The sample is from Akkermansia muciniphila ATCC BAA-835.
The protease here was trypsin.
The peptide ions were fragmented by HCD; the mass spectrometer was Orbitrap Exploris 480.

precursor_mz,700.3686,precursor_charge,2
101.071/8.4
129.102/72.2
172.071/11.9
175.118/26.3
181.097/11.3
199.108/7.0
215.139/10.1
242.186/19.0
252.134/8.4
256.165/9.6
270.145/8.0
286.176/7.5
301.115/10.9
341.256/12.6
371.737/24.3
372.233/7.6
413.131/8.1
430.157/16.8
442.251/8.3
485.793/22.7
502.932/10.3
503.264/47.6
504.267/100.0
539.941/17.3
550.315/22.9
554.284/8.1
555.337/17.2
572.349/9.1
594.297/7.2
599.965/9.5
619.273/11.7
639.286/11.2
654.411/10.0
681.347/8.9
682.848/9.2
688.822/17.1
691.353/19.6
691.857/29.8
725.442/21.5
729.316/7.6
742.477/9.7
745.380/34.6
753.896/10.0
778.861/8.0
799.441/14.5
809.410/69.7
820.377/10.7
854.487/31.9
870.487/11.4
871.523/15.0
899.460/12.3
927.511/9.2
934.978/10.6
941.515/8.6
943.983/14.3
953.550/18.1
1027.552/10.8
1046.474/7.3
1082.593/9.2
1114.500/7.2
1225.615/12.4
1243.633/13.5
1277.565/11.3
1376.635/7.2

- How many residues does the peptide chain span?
  Residue count: 12.

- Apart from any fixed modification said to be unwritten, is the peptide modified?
  No, none to report.

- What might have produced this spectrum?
  - GNEEVEAVLQRR - confident, 99%

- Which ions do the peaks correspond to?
  175.118: y(1), 742.477: y(6), 371.737: y(6)^2, 485.793: y(8)^2, 550.315: y(9)^2, 172.071: b(2), 301.115: b(3), 430.157: b(4), 1225.615: b(11), 442.251: y(3)-NH3, 555.337: y(4)-NH3, 654.411: y(5)-NH3, 725.442: y(6)-NH3, 854.487: y(7)-NH3, 953.550: y(8)-NH3, 1082.593: y(9)-NH3, 413.131: b(4)-NH3, 691.857: prec-NH3^2, 101.071: immonium Q
Likely co-fragmented peptide: AAFDRMQPELAAPVRDGQK, 3+, precursor 700.69. Ions: 799.441: y(7), 820.377: b(7), 941.515: y(9), 1046.474: b(9)